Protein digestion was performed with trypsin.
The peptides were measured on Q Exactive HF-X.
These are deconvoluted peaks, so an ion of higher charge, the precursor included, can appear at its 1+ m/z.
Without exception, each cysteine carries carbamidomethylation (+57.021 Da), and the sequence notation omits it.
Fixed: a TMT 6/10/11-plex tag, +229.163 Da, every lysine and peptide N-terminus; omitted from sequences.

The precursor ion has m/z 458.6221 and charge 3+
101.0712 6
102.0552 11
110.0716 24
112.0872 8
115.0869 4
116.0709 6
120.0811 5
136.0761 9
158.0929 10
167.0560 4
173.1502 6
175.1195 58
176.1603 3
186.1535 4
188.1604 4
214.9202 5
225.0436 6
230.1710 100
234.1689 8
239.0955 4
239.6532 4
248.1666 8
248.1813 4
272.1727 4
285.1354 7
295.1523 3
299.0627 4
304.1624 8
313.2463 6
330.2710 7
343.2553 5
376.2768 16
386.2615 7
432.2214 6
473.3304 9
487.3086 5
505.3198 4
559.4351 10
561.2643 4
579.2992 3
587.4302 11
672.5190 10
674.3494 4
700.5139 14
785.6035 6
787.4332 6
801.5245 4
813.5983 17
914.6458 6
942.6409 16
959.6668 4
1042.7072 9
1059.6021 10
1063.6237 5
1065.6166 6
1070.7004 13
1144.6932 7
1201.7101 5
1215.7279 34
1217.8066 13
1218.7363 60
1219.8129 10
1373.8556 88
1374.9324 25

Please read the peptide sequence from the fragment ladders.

For precursor m/z 458.6221 and charge 3+: neutral mass 1372.844 Da.

y ions: C-terminus first, starting mass water plus a proton (19.018):
y1 175.1195: +156.1017 = R
y2 304.1624: +129.0429 = E
y3 432.2214: +128.0590 = Q
y4 561.2643: +129.0429 = E
y5 674.3494: +113.0851 = L/I
y6 787.4332: +113.0838 = L/I
Interval from the last y ion to the full peptide (MH+): 586.42 = K(+229.16) with the terminal +229.16

b series, read from the N-terminus, beginning at a proton (1.007):
b1 587.4302: +586.4229 = K(+229.16) with the terminal +229.16
b2 700.5139: +113.0837 = L/I
b3 813.5983: +113.0844 = L/I
b4 942.6409: +129.0426 = E
b5 1070.7004: +128.0595 = Q
Remaining mass between the last b ion and MH+ - H2O: 285.14 = possibly E + R, or V + W

KLLEQER matches; calculated mass 1372.844 Da. Note that the steps do not separate L from I.

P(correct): 99%
Annotated peaks: y1 (175.12) | y2 (304.16) | y3 (432.22) | y4 (561.26) | y5 (674.35) | y6 (787.43) | b1 (587.43) | b2 (700.51) | b3 (813.60) | b4 (942.64) | b5 (1070.70) | y1-NH3 (158.09) | a1 (559.44) | a2 (672.52) | a3 (785.60) | a4 (914.65) | a5 (1042.71) | parent (1373.86) | imm. Q (101.07) | imm. E (102.06) | imm. R-NH3 (112.09) | cleaved tag (230.17)